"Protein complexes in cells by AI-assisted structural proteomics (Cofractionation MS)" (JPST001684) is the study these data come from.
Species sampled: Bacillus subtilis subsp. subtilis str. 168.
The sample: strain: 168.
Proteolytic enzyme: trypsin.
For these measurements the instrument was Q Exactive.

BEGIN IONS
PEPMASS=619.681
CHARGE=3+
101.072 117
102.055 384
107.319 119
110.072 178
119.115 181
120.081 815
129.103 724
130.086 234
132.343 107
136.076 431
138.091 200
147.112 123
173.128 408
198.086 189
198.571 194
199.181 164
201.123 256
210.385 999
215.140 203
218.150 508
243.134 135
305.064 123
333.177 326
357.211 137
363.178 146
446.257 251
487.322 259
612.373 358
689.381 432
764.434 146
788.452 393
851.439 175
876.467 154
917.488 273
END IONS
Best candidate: none found
Neutral mass: 1856.021 Da